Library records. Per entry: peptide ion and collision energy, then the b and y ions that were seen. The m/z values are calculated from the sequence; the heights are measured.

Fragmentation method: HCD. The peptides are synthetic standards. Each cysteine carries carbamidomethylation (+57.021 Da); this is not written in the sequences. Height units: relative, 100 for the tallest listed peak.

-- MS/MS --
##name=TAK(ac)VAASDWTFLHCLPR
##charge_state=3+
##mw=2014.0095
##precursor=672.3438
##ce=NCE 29
m/e,rel_int %,Annotation
173.09,8,b2
175.12,5,y1
272.17,11,y2
341.68,4,y5++
343.20,40,b3
385.26,5,y3
442.27,6,b4
471.75,2,y7++
513.30,2,b5
522.28,4,y8++
545.29,14,y4
584.34,1,b6
615.32,24,y9++
672.83,9,y10++
682.35,23,y5
716.35,20,y11++
751.86,31,y12++
787.38,100,y13++
795.43,12,y6
836.92,55,y14++
921.97,16,y15++
942.50,18,y7
1043.55,15,y8
1229.62,7,y9
1344.65,3,y10
1431.68,3,y11
1573.76,1,y13

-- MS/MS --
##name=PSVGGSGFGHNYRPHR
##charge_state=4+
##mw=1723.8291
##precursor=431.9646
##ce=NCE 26
m/e,rel_int %,Annotation
175.12,9,y1
185.09,10,b2
284.16,2,b3
327.17,4,y7+++
346.18,5,y8+++
364.70,2,y5++
395.20,4,y9+++
409.23,3,y3
414.21,7,y10+++
421.72,6,y6++
443.22,8,y11+++
462.23,6,y12+++
481.23,18,y13+++
490.25,10,y7++
514.26,8,y14+++
517.58,1,b15+++
518.76,37,y8++
542.26,2,b7
543.27,2,y15+++
592.30,12,y9++
620.81,17,y10++
664.32,8,y11++
692.83,14,y12++
721.35,100,y13++

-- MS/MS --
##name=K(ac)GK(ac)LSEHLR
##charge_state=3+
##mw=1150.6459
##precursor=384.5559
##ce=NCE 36
m/e,rel_int %,Annotation
175.12,78,y1
213.13,25,y3++
228.13,62,b2
288.20,47,y2
321.17,5,y5++
398.24,37,b3
425.26,48,y3
511.32,13,b4
554.30,21,y4
641.34,100,y5
754.42,66,y6

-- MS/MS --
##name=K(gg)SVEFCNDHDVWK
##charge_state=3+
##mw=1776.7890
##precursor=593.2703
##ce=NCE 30
m/e,rel_int %,Annotation
147.11,68,y1
330.18,16,b2
333.19,44,y2
342.68,12,y5++
429.25,11,b3
432.26,16,y3
537.23,25,y8++
547.29,28,y4
558.29,14,b4
610.76,62,y9++
673.78,41,b10++
675.28,39,y10++
684.35,26,y5
723.31,28,b11++
724.82,85,y11++
768.33,100,y12++
799.37,21,y6
913.42,32,y7
1073.45,31,y8
1220.52,25,y9

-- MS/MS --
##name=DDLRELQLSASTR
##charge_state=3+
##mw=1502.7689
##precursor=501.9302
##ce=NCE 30
m/e,rel_int %,Annotation
175.12,6,y1
231.06,9,b2
261.14,2,y5++
276.17,3,y2
315.15,3,b5++
317.68,2,y6++
363.20,26,y3
371.69,6,b6++
434.24,43,y4
435.72,8,b7++
492.26,2,b8++
500.25,6,b4
521.27,100,y5
580.82,7,y10++
629.29,18,b5
634.35,56,y6
637.36,12,y11++
742.37,35,b6
762.41,7,y7
870.43,52,b7
983.52,6,b8

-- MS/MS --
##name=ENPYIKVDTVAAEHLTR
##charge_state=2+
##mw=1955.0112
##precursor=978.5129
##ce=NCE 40
m/e,rel_int %,Annotation
175.12,50,y1
244.09,100,b2
276.17,11,y2
341.15,24,b3
389.25,8,y3
504.21,6,b4
526.31,46,y4
655.35,5,y5
726.39,15,y6
797.43,30,y7
896.49,14,y8
997.54,62,y9
1112.57,46,y10
1211.64,62,y11
1339.73,58,y12
1452.82,17,y13
1615.88,6,y14

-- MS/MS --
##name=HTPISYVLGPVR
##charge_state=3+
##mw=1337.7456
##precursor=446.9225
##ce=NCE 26
m/e,rel_int %,Annotation
175.12,7,y1
186.12,8,y3++
214.63,2,y4++
239.11,14,b2
271.18,6,y5++
274.19,2,y2
350.18,2,b6++
371.24,22,y3
399.71,3,b7++
428.26,100,y4
449.25,5,b4
536.28,15,b5
541.35,93,y5
640.41,12,y6
699.35,33,b6
798.41,22,b7
803.48,2,y7

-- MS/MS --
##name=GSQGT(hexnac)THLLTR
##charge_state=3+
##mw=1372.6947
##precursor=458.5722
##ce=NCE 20
m/e,rel_int %,Annotation
145.06,33,b2
175.12,9,y1
273.12,9,b3
276.17,14,y2
330.14,7,b4
389.25,29,y3
502.33,29,y4
551.30,100,y8++
615.33,38,y9++
639.39,29,y5
740.44,35,y6

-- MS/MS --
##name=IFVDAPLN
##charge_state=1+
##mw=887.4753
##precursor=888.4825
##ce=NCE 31
m/e,rel_int %,Annotation
133.06,3,y1
246.14,13,y2
261.16,24,b2
343.20,100,y3
414.23,15,y4
475.26,8,b4
546.29,6,b5
643.34,3,b6

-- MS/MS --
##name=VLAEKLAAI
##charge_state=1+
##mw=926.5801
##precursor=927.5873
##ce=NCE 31
m/e,rel_int %,Annotation
203.14,2,y2
213.16,31,b2
284.20,44,b3
413.24,46,b4
515.36,23,y5
541.33,29,b5
644.40,7,y6
654.42,100,b6
715.43,6,y7
725.46,77,b7
796.49,45,b8

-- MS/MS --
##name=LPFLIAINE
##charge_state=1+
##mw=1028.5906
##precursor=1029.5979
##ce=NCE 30
m/e,rel_int %,Annotation
211.14,11,b2
262.10,8,y2
358.21,100,b3
375.19,3,y3
446.22,2,y4
471.30,81,b4
559.31,2,y5
584.38,28,b5
655.42,64,b6
768.50,7,b7
882.54,2,b8

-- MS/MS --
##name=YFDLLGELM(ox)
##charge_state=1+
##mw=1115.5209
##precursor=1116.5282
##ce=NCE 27
m/e,rel_int %,Annotation
166.05,34,y1
279.14,67,y2
311.14,11,b2
408.18,5,y3
426.17,100,b3
465.20,50,y4
539.25,64,b4
578.29,49,y5
652.33,33,b5
709.36,16,b6
806.40,6,y7
838.40,59,b7
951.48,17,b8
953.46,1,y8

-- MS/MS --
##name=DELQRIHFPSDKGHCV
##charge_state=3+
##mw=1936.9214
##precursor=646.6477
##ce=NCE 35
m/e,rel_int %,Annotation
118.09,6,y1
245.08,59,b2
278.12,53,y2
321.66,11,b5++
358.16,13,b3
401.68,3,y7++
415.18,31,y3
446.74,100,b7++
450.21,50,y8++
472.20,23,y4
520.27,22,b8++
523.74,6,y9++
600.29,31,y5
642.32,67,b5
669.83,4,b11++
715.32,14,y6
726.86,3,y12++
733.87,2,b12++
755.40,87,b6
762.38,6,b13++
790.89,4,y13++
802.35,31,y7
847.43,8,y14++
892.46,82,b7
899.40,81,y8
1039.53,24,b8
1046.47,8,y9